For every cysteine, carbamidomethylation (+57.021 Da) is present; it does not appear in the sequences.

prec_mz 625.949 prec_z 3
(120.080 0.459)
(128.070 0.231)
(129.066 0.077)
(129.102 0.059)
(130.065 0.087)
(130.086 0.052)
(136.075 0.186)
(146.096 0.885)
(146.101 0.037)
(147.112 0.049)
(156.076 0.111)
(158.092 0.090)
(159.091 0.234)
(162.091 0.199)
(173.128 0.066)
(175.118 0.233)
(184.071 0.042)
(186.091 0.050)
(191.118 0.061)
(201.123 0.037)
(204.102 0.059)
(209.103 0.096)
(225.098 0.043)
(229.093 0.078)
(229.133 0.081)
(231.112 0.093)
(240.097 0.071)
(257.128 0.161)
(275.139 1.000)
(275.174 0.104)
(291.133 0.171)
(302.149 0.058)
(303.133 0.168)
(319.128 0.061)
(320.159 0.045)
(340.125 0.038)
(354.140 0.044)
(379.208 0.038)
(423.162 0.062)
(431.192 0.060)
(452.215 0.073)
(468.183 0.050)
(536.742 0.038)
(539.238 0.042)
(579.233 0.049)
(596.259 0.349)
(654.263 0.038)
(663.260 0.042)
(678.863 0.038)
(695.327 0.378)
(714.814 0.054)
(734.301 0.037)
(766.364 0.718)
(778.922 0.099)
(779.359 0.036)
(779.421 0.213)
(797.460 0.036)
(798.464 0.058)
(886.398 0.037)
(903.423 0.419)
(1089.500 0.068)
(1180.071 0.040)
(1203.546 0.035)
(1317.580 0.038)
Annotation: y1 175.118; y3 379.208; y4 539.238; y5 596.259; y6 695.327; y7 766.364; y8 903.423; y8^2+ 452.215; y9 1089.500; y10 1203.546; y11 1317.580; b2 303.133; b3 431.192; y1-NH3 158.092; y5-NH3 579.233; y8-NH3 886.398; y9-NH3^2+ 536.742; y12-NH3^2+ 714.814; a1 128.070; a2 275.139; HA internal 209.103; NN internal 229.093; immonium F 120.080; immonium W 159.091
Proposed peptides:
1. (+26.02)-EFQQNNWHAVGCGFR (fairly confident, 90%)
Monoisotopic mass: 1874.8271 Da; Intensity explained: 57%; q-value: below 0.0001; Source protein: Methionine adenosyltransferase 2 subunit beta (MAT2B, Q9NZL9); Location: 47-61; Protein's organism: Homo sapiens; Observed mass: 1874.825 Da

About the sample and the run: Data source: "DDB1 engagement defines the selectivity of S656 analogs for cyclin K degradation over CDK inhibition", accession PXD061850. The origin of the sample is Homo sapiens. Sample conditions: strain: OCI-AML5; material: cells. The peptides result from digestion with trypsin. Which instrument and fragmentation? Q Exactive HF and HCD.